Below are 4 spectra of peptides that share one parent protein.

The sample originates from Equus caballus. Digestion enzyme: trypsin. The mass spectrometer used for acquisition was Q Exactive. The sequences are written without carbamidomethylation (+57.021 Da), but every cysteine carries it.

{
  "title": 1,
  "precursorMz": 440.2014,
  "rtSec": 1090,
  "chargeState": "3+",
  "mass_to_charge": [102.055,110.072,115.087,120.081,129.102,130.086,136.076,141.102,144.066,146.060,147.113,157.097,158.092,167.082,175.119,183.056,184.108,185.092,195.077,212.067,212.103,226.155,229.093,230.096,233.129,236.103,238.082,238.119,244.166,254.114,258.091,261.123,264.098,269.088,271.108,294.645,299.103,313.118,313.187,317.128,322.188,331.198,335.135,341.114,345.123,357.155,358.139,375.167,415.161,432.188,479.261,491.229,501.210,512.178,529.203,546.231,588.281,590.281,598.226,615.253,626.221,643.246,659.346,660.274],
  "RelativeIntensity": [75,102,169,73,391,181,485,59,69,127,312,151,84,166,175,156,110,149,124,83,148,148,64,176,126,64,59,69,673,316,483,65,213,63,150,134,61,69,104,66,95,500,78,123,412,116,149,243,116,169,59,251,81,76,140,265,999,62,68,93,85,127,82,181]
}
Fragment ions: 588.281 y5 | 244.166 y2 | 331.198 y3 | 136.076 Imm-Y | 258.091 int PC | 345.123 int PCS | 129.102 y1-H2O | 147.113 y1 | 546.231 b5 | 491.229 y4 | 375.167 b3 | 660.274 b6 | 130.086 y1-NH3 | 230.096 int PC-CO | 432.188 b4 | 167.082 int SP-H2O | 157.097 y3-H2O^2 | 185.092 int SP | 358.139 b3-NH3 | 212.103 b2 | 226.155 y2-H2O | 529.203 b5-NH3 | 294.645 y5^2 | 643.246 b6-NH3 | 233.129 int PY-CO | 195.077 b2-NH3 | 357.155 b3-H2O | 415.161 b4-NH3 | 184.108 a2 | 313.187 y3-H2O | 335.135 int YGN | 261.123 int PY | 229.093 int NN
Potential peptides: {"NPYGNNAPCSPK": "high"}

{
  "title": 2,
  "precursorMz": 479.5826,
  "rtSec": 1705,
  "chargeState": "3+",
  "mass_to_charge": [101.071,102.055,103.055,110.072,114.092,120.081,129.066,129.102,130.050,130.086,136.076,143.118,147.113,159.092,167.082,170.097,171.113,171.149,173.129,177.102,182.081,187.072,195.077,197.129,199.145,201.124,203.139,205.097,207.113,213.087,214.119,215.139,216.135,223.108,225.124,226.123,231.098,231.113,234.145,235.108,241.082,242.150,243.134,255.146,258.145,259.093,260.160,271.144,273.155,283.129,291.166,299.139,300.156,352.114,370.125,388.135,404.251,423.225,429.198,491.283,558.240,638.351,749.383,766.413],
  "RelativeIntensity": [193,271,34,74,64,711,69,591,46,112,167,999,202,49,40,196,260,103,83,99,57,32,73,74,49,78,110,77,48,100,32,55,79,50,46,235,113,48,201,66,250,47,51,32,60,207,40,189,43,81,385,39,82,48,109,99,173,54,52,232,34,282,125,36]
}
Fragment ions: 143.118 a2 | 120.081 Imm-F | 129.102 y1-H2O | 291.166 y3 | 638.351 y6 | 102.055 Imm-E | 171.113 b2 | 241.082 int EE-H2O | 491.283 y5 | 259.093 int EE | 147.113 y1 | 234.145 y2 | 101.071 Imm-Q | 404.251 y4 | 749.383 y7-NH3 | 231.098 int EE-CO | 130.086 y1-NH3 | 370.125 int EEE-H2O | 388.135 int EEE | 173.129 int SL-CO | 300.156 b3 | 216.135 y2-H2O | 201.124 int SL | 235.108 int FS | 258.145 int SLG | 215.139 int IE-CO | 429.198 b4 | 243.134 int IE | 207.113 int FS-CO | 242.150 int LQ | 225.124 int IE-H2O | 273.155 y3-H2O | 766.413 y7 | 558.240 b5
Potential peptides: {"GIEEELQFSLGSK": "high"}

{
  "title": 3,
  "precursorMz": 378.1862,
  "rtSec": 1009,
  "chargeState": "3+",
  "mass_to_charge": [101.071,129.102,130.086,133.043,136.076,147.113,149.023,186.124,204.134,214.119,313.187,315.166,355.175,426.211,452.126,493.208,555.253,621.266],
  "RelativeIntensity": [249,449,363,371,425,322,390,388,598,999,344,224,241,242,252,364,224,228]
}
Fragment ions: 214.119 b2 | 204.134 y2 | 129.102 y1-H2O | 186.124 a2 | 133.043 Imm-C(cam) | 493.208 y4 | 130.086 y1-NH3 | 313.187 b3 | 147.113 y1 | 101.071 Imm-Q | 621.266 y6 | 315.166 y3-H2O
Potential peptides: {"VNVQAGACEGK": "high"}

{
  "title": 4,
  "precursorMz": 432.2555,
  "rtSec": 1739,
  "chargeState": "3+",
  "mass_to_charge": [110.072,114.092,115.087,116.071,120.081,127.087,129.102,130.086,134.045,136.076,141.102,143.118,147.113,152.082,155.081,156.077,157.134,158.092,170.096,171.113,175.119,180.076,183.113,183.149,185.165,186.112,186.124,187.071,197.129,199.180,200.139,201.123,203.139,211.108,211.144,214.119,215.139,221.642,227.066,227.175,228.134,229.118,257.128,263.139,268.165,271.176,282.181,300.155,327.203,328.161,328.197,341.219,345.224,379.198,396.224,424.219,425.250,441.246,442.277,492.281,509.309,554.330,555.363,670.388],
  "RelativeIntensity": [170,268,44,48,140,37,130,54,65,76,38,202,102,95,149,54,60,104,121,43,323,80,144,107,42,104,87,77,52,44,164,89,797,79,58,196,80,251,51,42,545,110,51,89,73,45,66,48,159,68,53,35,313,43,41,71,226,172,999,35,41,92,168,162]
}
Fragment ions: 442.277 y4 | 228.134 b2 | 175.119 y1 | 345.224 y3 | 221.642 y4^2 | 425.250 y4-NH3 | 143.118 int GL-CO | 214.119 int NV | 441.246 b4 | 555.363 y5 | 200.139 a2 | 670.388 y6 | 327.203 b3 | 155.081 int PG | 229.118 int DL | 183.149 int LP-CO | 158.092 y1-NH3 | 554.330 b5 | 201.123 int DL-CO | 186.124 int NV-CO | 211.108 b2-NH3 | 187.071 int AD | 268.165 int LPG | 424.219 b4-NH3 | 328.161 int NVN | 211.144 int LP | 328.197 y3-NH3 | 300.155 int IAD | 271.176 y2-NH3 | 171.113 int GL | 127.087 int PG-CO
Potential peptides: {"LNVNIADLPGLR": "high"}

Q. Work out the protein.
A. C4a anaphylatoxin (LOC100059239, A0A9L0R7H5).